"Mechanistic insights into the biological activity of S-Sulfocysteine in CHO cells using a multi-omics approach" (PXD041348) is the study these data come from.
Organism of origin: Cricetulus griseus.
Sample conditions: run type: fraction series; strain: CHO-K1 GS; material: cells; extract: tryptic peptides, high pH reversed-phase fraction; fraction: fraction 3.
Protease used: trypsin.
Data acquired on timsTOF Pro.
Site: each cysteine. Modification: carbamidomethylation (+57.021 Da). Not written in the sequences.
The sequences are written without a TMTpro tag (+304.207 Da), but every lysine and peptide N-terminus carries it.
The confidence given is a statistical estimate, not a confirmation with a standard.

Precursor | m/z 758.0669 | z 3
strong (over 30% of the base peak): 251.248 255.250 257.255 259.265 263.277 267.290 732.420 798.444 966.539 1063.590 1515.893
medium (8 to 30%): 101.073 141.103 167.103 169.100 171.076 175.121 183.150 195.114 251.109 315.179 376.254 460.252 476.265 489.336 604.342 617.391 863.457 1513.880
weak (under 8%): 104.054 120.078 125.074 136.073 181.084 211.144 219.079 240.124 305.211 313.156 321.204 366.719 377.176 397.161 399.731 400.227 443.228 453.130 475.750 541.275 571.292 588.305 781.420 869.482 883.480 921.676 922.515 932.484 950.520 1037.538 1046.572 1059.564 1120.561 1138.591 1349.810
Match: ALQDMSSTAPPAPLQPSTR (99%)
Modified residues: only the fixed ones
Share of listed intensity explained: 35%
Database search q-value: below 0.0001
Observed mass: 2271.179 Da
Matched peaks: 104.054 is imm. M | 175.121 is y1 | 376.254 is b1 | 399.731 is y7++ | 443.228 is y4-NH3 | 460.252 is y4 | 489.336 is b2 | 571.292 is y5-NH3 | 588.305 is y5 | 604.342 is internal PPAPLQ | 617.391 is b3 | 732.420 is b4 | 781.420 is y7-NH3 | 798.444 is y7 | 863.457 is b5 | 869.482 is y8 | 932.484 is b6-H2O | 966.539 is y9 | 1037.538 is b7 | 1046.572 is y10-NH3 | 1063.590 is y10 | 1120.561 is b8-H2O | 1138.591 is b8